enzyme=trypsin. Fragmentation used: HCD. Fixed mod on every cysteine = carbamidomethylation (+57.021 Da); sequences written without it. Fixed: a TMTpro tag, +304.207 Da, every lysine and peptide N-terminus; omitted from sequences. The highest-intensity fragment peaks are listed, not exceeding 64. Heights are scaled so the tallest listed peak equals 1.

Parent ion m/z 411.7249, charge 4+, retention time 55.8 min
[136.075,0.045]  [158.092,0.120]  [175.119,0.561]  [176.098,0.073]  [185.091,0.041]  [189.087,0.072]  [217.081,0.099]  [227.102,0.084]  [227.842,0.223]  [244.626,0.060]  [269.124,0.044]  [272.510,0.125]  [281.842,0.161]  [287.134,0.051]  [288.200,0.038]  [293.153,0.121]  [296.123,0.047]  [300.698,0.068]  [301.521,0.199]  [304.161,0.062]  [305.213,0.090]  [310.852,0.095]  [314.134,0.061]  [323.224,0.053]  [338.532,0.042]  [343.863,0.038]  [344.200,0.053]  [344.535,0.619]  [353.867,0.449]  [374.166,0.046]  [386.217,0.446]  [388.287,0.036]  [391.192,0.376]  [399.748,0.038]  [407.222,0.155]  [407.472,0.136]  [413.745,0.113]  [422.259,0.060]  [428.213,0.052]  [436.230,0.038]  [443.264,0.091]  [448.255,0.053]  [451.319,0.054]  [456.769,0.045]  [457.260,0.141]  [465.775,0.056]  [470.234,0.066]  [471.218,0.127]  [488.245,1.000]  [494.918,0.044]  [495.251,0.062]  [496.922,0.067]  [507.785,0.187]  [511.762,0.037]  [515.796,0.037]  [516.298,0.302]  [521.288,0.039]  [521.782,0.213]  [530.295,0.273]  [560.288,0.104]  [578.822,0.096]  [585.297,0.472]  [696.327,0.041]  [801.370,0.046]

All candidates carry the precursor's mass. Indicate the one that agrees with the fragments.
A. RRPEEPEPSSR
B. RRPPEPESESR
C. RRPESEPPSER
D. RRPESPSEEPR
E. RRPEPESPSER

Answer: C
The b and y ion matches total 4 for A, 2 for B, 16 for C, 6 for D and 10 for E.

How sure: near certain
Assignments:
175.12	y1
304.16	y2
391.19	y3
488.25	y4
244.63	y4 2+
585.30	y5
293.15	y5 2+
801.37	y7
422.26	b4 2+
281.84	b4 3+
465.78	b5 2+
310.85	b5 3+
530.30	b6 2+
353.87	b6 3+
578.82	b7 2+
386.22	b7 3+
158.09	y1-NH3
287.13	y2-NH3
374.17	y3-NH3
470.23	y4-H2O
471.22	y4-NH3
696.33	y6-H2O
300.70	b2-NH3 2+
413.75	b4-NH3 2+
456.77	b5-H2O 2+
457.26	b5-NH3 2+
521.29	b6-H2O 2+
521.78	b6-NH3 2+
407.22	p-H2O 4+
407.47	p-NH3 4+
185.09	internal PS
189.09	internal ES-CO
217.08	internal ES
227.10	internal PE
296.12	internal PES-H2O
314.13	internal PES
305.21	tag ion